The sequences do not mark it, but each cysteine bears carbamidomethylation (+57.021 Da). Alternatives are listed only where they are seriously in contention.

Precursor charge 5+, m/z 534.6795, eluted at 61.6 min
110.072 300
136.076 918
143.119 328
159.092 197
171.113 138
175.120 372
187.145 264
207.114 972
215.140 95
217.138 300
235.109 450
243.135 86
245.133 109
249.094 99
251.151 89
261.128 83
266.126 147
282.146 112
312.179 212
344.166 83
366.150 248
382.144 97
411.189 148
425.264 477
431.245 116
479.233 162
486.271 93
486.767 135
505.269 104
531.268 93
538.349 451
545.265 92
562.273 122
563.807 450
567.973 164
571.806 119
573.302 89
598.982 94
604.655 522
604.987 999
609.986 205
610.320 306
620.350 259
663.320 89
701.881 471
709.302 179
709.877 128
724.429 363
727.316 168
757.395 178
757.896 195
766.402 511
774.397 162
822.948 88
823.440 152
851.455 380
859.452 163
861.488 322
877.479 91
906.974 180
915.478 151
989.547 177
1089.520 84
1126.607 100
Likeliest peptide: AYMLM[Oxidation]TLQGLEYLHQHWILHR (fairly confident)
Precursor error: +7.7 ppm | From protein: Cyclin-dependent kinase 7 (CDK7, P50613) | Position in protein: 116-136 | Species: Homo sapiens
Interpreted peaks:
- y1 +R, 175.120
- y2 +H, 312.179
- y3 +L, 425.264
- y4 +I, 538.349
- y5 +W, 724.429
- y6 +H, 861.488
- y6++, 431.245
- y7 +Q, 989.547
- y8 +H, 1126.607
- y8++, 563.807
- y9++ +L, 620.350
- y10++ +Y, 701.881
- y11++ +E, 766.402
- y12++ +L, 822.948
- y13++ +G, 851.455
- y13+++, 567.973
- y14++ +Q, 915.478
- b2 +AY, 235.109
- b3 +M, 366.150
- b4 +L, 479.233
- b6 +M[Oxidation]T, 727.316
- y7-NH3++, 486.767
- y11-H2O++, 757.395
- y11-NH3++, 757.896
- y14-NH3++, 906.974
- b5-CH4SO, 562.273
- b6-CH4SO, 663.320
- b6-H2O, 709.302
- a2, 207.114
- prec-NH3^5, 531.268
- int(GL-CO), 143.119
- int(GL), 171.113
- int(TL-CO), 187.145
- int(TL), 215.140
- int(ML-CO), 217.138
- int(LE), 243.135
- int(ML), 245.133
- int(LH), 251.151
- int(LM[Oxidation]), 261.128
- int(HQ), 266.126
- immonium H, 110.072
- immonium Y, 136.076
- immonium W, 159.092

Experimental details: Sampled organism(s): Homo sapiens. For digestion, trypsin was used. Fragmentation method: HCD.